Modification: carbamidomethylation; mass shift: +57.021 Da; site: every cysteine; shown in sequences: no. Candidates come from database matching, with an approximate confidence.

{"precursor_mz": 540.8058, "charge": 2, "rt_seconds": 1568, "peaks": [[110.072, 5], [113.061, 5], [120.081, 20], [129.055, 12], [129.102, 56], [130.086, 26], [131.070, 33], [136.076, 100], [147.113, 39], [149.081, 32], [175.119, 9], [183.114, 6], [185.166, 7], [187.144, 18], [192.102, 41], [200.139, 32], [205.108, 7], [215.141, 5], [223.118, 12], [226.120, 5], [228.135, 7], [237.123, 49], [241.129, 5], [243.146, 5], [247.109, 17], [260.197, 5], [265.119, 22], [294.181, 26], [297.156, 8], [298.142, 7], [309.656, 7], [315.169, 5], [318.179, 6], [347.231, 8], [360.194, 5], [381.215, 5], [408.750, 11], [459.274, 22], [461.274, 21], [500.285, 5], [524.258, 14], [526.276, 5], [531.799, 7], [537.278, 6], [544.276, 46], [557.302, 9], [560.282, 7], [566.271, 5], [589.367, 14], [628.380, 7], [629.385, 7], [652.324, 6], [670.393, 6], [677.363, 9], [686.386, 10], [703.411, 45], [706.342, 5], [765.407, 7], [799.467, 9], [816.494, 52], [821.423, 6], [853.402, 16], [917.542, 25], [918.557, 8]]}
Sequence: YTLNKNSLK
Confidence: 0.99
Elemental formula: C48H81N13O15
Calculated monoisotopic mass: 1079.5975 Da
Precursor error: -0.4 ppm
Explained intensity: 60%
Backbone bonds with an ion: 8 of 8
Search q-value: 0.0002
Protein's organism: Homo sapiens
Peak assignments: y1-H2O+ = 129.102 | y1-NH3+ = 130.086 | imm. Y = 136.076 | y1+ = 147.113 | internal TL-CO = 187.144 | internal LN-CO = 200.139 | internal TL = 215.141 | internal LN = 228.135 | a2+ = 237.123 | internal NK = 243.146 | b2-H2O+ = 247.109 | y2+ = 260.197 | b2+ = 265.119 | internal NSL-H2O = 297.156 | internal NSL = 315.169 | y3+ = 347.231 | b3-H2O+ = 360.194 | y7++ = 408.750 | y8++ = 459.274 | y4+ = 461.274 | parent-H2O++ = 531.799 | y5+ = 589.367 | y6-NH3+ = 686.386 | y6+ = 703.411 | y7-NH3+ = 799.467 | y7+ = 816.494 | b7+ = 821.423 | y8+ = 917.542

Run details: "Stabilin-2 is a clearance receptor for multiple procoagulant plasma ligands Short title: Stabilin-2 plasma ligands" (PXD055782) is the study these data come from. Derived from Homo sapiens. Sample conditions: material: cultured cells incubated with human plasma; treatment: human plasma and biotin (TurboID proximity labeling); extract: streptavidin pull-down of biotinylated proteins. Digestion enzyme: trypsin. Precursors were fragmented using HCD; instrument: Q Exactive.